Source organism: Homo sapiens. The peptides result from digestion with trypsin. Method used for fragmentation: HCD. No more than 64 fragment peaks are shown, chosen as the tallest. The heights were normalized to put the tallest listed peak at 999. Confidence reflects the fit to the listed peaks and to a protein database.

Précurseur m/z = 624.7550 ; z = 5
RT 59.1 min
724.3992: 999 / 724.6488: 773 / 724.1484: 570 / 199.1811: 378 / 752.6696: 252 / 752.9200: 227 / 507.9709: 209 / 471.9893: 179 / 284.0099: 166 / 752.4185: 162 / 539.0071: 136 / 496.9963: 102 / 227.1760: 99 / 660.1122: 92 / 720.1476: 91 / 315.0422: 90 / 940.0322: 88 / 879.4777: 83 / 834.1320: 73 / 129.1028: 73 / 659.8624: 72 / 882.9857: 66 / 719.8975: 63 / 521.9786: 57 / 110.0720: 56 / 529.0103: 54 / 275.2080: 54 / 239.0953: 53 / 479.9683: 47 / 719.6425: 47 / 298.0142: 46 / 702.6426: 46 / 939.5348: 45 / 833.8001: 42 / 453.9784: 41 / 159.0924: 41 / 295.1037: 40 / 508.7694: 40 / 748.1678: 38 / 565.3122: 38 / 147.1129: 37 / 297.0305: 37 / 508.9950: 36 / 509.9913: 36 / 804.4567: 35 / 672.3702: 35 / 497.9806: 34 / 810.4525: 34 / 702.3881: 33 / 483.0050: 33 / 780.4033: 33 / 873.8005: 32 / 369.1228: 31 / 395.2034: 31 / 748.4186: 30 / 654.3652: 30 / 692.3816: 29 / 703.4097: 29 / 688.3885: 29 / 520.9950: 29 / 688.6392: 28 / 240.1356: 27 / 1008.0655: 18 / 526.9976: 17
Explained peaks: y1 +K at 147.11, y2 +K at 275.21, y5 +WLE at 703.41, y6 +T at 804.46, y14++ at 882.99, y15++ +L at 939.53, y16++ +H at 1008.07, y16+++ at 672.37, y21+++ at 833.80, y22+++ +H at 879.48, b2 +LI at 227.18, y1-H2O at 129.10, b15-H2O++ at 748.42, a2 at 199.18, H immonium at 110.07, W immonium at 159.09, y21+++ iso1 at 834.13, y15++ iso1 at 940.03
Likeliest peptide: LISGLHASINVHLSARYLLQETWLEKK [90%]
Molecular formula: C143H231N39O39
Monoisotopic mass: 3118.7291 Da
Error: +3.0 ppm
Matched intensity: 20%
Bonds covered: 10 of 26
Protein match: ERO1-like protein alpha (ERO1A, Q96HE7)
Position in protein: 250-276
Protein's organism: Homo sapiens
Precursor neutral mass: 3118.739 Da
Order not fixed by the main ion series: S3-L5, A7-V11, S14-E21, W23-E25